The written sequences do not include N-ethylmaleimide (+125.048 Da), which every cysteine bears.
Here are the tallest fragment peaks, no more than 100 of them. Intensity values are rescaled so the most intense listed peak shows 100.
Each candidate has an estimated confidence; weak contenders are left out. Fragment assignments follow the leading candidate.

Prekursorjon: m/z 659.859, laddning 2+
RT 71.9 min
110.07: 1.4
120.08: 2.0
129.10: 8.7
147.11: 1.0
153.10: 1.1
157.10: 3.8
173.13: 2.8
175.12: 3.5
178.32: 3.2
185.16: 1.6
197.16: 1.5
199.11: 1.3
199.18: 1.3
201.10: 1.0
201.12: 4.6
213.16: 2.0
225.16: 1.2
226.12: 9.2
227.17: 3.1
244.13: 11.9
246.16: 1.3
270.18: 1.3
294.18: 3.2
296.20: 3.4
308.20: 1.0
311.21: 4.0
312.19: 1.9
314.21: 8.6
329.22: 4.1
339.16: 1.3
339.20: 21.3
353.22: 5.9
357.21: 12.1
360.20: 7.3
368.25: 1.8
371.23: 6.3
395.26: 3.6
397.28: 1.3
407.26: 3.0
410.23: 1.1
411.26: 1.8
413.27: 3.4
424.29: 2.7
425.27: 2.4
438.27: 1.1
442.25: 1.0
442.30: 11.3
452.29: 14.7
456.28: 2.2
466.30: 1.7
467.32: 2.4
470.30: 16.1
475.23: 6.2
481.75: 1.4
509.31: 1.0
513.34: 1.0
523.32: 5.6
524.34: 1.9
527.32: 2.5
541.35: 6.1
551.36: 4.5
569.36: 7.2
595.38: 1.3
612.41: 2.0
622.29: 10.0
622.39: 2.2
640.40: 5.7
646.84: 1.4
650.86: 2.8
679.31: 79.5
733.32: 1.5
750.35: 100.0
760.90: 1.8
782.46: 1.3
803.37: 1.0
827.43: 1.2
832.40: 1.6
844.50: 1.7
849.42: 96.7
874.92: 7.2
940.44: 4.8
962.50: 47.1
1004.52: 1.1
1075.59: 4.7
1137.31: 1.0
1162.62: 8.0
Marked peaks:
- 750.35: y7
- 849.42: y8
- 679.31: y6
- 962.50: y9
- 339.20: b4-H2O
- 470.30: b5
- 452.29: b5-H2O
- 357.21: b4
- 244.13: b3
- 442.30: a5
- 622.29: y5
- 226.12: b3-H2O
- 129.10: a2
- 314.21: SLL internal
- 1162.62: y11
- 360.20: y3
- 569.36: b6
- 475.23: y4
- 640.40: b7
- 1075.59: y10
- 201.12: SL internal
- 551.36: b6-H2O
- 329.22: a4
- 157.10: b2
- 175.12: y1
- 413.27: VSLL internal
- 296.20: SLL-H2O internal
- 227.17: LL internal
- 173.13: SL-CO internal
- 650.86: prec-H2O++
- 622.39: b7-H2O
- 213.16: LV internal
- 120.08: imm F
- 612.41: a7
- 844.50: b9
- 185.16: LV-CO internal
- 832.40: y8-NH3
- 733.32: y7-NH3
- 481.75: y9++
- 199.18: LL-CO internal
- 397.28: LLVA internal
- 246.16: y2
Peptide: GVSLLVAGFDNAR
Assignment confidence: 99%
Monoisotopic mass: 1317.7041 Da | Share of listed intensity explained: 84% | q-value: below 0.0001 | Cleavage: one end was not made by the enzyme | Residues whose order the peaks leave open: G1-V2

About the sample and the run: Organisms in this study: Yarrowia lipolytica and Rhodotorula toruloides. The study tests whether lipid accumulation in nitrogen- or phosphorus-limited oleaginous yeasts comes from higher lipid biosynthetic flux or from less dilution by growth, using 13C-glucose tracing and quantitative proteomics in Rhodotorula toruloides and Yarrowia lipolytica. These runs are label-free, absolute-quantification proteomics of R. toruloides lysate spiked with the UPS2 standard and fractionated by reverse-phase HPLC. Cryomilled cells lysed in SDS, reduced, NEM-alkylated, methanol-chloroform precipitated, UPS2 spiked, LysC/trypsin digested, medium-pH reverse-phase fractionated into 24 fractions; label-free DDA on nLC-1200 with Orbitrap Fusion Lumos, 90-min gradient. Digestion was done with trypsin. Frag. method: HCD.